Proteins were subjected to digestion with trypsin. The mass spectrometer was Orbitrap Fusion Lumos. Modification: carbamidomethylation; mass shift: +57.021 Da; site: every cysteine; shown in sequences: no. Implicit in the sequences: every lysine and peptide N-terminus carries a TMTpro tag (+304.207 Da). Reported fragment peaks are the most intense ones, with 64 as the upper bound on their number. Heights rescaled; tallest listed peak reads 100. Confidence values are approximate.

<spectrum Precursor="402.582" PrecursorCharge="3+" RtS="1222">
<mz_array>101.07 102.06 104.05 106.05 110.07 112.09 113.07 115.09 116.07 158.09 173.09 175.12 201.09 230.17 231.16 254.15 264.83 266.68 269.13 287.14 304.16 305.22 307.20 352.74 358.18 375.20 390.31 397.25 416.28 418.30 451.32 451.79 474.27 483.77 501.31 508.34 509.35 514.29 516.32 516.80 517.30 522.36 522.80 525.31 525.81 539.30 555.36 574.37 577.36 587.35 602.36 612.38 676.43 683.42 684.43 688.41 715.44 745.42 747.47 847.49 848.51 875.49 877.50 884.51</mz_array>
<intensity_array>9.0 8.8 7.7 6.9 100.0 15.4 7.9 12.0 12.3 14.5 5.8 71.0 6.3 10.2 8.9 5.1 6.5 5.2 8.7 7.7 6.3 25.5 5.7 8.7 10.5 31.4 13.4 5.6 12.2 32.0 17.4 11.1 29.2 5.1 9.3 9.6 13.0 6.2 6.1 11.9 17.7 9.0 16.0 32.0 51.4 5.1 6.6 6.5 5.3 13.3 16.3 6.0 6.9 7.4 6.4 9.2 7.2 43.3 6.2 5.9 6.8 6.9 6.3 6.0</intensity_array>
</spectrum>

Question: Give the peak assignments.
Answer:
175.12: y1
745.42: y7
375.20: y3
474.27: y4
305.22: tag ion
602.36: b3-NH3
112.09: imm R-NH3
158.09: y1-NH3
587.35: y5
416.28: b5(2+)
451.79: b6(2+)
358.18: y3-NH3
501.31: b2-NH3
688.41: y6
231.16: b1(2+)
102.06: imm E
287.14: y2-NH3
715.44: b4-NH3
304.16: y2
516.32: b7(2+)

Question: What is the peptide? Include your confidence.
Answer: RGTLVAER
Probability: 99%
Close rivals: -

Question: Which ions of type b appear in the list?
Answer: b1, b5, b6 and b7.

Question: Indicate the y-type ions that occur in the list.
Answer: y1, y2, y3, y4, y5, y6 and y7.